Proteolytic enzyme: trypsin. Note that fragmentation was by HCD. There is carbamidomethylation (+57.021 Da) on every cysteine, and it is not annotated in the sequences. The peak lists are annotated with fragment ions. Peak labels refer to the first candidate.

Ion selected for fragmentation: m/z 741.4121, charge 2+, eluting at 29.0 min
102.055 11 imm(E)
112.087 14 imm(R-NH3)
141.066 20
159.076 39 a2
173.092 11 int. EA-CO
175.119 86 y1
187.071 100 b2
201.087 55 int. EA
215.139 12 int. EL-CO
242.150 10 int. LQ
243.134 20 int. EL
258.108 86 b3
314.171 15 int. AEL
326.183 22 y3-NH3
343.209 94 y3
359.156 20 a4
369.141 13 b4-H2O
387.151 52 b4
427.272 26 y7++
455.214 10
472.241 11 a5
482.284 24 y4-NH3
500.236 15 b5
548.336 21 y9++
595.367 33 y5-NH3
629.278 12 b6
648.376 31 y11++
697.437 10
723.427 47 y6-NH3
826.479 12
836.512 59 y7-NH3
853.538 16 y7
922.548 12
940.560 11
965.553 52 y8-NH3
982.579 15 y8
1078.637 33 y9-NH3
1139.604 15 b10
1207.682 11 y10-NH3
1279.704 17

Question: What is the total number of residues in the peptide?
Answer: Peptide length = 13 residues.

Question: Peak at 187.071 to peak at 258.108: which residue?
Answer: The interval measures 71.037 and matches alanine (A), residue mass 71.037.

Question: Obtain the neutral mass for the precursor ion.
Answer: 1480.810 Da, where the mass equals 2 times (m/z − 1.00728).

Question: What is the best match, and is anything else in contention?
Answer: GEAELELQLRPAR
Posterior probability: 0.99

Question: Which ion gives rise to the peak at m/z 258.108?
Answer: The peak at m/z 258.108 is assigned to b3, which represents the first 3 residues (GEA), charge 1+.

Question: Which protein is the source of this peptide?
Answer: Polyunsaturated fatty acid lipoxygenase ALOX12 (ALOX12, P18054), residues 31 to 43.

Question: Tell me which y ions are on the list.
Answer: y1, y3, y7, y8, y9 and y11.